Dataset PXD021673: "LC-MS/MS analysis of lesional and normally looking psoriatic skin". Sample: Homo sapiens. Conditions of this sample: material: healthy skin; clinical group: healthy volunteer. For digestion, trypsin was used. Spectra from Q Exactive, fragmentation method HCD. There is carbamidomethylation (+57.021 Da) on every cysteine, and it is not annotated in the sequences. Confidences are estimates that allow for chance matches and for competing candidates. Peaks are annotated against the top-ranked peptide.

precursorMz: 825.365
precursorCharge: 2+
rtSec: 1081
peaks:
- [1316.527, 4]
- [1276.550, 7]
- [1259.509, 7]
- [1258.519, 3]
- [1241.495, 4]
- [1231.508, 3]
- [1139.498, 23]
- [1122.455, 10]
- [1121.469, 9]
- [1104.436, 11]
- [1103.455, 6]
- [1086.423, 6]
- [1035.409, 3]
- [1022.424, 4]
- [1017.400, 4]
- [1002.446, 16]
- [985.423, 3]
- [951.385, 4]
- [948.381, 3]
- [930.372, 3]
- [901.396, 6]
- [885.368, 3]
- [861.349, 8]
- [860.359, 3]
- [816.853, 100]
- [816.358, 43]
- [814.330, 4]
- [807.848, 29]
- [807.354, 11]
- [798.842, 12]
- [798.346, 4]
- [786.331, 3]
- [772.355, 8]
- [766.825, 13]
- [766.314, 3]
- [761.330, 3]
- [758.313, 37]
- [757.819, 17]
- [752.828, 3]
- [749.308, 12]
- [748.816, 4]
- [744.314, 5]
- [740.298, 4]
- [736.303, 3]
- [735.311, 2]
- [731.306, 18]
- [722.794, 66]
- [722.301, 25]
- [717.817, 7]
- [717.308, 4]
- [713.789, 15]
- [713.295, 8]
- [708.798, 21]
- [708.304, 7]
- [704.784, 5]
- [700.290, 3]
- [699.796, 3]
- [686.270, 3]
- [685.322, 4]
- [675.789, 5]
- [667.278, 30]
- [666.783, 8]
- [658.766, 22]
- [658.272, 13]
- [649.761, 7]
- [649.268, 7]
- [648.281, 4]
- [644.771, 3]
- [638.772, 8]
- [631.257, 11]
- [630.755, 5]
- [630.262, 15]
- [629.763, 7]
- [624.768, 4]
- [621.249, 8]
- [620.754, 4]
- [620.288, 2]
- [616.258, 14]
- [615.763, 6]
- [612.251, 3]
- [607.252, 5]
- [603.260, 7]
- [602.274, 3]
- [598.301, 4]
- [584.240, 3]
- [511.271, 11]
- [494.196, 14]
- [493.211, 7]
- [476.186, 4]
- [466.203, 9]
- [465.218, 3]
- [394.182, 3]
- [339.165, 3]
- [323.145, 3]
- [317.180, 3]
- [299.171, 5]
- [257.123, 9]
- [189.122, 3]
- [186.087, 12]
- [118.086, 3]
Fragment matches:
  118.086 y1
  189.122 y2
  317.180 y3
  685.322 y7
  772.355 y8
  901.396 y9
  1002.446 y10
  1139.498 y11
  717.817 y14(2+)
  761.330 y15(2+)
  648.281 b6
  638.772 b12(2+)
  667.278 b13(2+)
  731.306 b14(2+)
  766.825 b15(2+)
  299.171 y3-H2O
  985.423 y10-NH3
  752.828 y15-NH3(2+)
  493.211 b5-H2O
  494.196 b5-NH3
  631.257 b6-NH3
  860.359 b8-H2O
  861.349 b8-NH3
  948.381 b9-NH3
  1035.409 b10-NH3
  1258.519 b12-H2O
  1259.509 b12-NH3
  629.763 b12-H2O(2+)
  1316.527 b13-NH3
  658.272 b13-H2O(2+)
  658.766 b13-NH3(2+)
  722.301 b14-H2O(2+)
  722.794 b14-NH3(2+)
  757.819 b15-H2O(2+)
  758.313 b15-NH3(2+)
  620.288 a6
  816.358 parent-H2O(2+)
  816.853 parent-NH3(2+)
  186.087 int. GQ
  257.123 int. GQA
  323.145 int. HGQ
  394.182 int. HGQA
Candidate: QSGTHHTESSSHGQAV
Assignment confidence: firm
Chemical formula: C65H100N24O27
Calculated mass: 1648.7190 Da
Backbone bonds with an ion: 11 of 15
Neutral mass: 1648.715 Da
Termini: one end was not made by the enzyme